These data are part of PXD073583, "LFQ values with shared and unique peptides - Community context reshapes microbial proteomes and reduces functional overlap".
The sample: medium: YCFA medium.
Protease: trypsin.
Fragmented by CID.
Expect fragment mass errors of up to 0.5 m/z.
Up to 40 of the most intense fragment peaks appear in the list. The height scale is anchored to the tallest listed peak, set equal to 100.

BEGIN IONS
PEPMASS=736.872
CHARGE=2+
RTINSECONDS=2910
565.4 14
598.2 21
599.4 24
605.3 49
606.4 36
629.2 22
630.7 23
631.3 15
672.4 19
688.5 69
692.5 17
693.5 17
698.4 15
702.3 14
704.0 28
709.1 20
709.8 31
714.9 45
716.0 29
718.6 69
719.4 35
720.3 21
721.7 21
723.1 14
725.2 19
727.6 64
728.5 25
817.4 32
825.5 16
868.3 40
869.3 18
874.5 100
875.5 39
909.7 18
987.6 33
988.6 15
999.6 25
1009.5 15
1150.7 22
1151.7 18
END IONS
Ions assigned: y5 (605.3); y7 +PD (817.4); y8 +G (874.5); y9 +L (987.6); y10 +Y (1150.7); y12²⁺ +PQ (688.5); b5 (599.4); b8 +GPD (868.3); y6-H2O (702.3); parent-H2O²⁺ (727.6); b8 13C (869.3); y8 13C (875.5); y9 13C (988.6); y10 13C (1151.7)
Assignment: PPQYLGPDSTIER (confidence 99%)
Calculated monoisotopic mass: 1471.7307 Da
Bonds covered: 6 of 12
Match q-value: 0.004
Taxon: Butyrivibrio fibrisolvens
Neutral mass: 1471.729 Da
Termini: one end was not made by the enzyme